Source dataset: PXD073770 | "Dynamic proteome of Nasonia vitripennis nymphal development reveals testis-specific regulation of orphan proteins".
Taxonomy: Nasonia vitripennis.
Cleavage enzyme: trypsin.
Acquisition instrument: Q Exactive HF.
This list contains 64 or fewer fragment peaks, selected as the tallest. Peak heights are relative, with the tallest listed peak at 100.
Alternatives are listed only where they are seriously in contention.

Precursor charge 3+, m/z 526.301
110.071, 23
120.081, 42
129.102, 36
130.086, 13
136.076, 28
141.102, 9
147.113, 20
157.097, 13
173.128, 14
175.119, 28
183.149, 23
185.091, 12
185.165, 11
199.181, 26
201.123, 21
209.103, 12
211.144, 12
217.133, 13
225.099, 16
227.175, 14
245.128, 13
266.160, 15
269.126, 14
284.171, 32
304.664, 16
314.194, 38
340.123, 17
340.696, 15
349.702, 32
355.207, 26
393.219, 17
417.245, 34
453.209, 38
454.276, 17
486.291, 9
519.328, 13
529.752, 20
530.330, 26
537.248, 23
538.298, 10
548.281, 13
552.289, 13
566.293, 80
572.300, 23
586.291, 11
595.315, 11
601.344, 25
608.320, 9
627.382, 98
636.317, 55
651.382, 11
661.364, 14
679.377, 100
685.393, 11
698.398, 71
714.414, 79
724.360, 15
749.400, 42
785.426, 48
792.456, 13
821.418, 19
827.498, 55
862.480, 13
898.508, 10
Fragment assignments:
- 110.071: imm. H
- 120.081: imm. F
- 129.102: y(1)-18
- 130.086: y(1)-17
- 147.113: y(1)
- 157.097: int SP-28
- 173.128: int IS-28
- 185.091: int SP
- 199.181: int LL-28
- 201.123: int IS
- 209.103: int AH
- 217.133: int PF-28
- 225.099: b(2)
- 227.175: int LL
- 245.128: int PF
- 266.160: y(2)-18
- 284.171: y(2)
- 340.123: b(3)
- 349.702: y(6)^2+
- 355.207: y(3)
- 393.219: y(7)^2+
- 453.209: b(4)
- 454.276: y(4)
- 538.298: a(5)
- 548.281: b(5)-18
- 552.289: int PFVAH
- 566.293: b(5)
- 601.344: y(5)
- 651.382: a(6)
- 661.364: b(6)-18
- 679.377: b(6)
- 698.398: y(6)
- 785.426: y(7)
- 792.456: b(7)
- 898.508: y(8)
Interpretation: SHDLLLISPFVAHK
Match probability: 99%
Elemental formula: C74H117N19O19; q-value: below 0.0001; Protein: Pyruvate carboxylase (100115516, A0A7M7TEM9); Residues: 602-615; Neutral mass: 1575.881 Da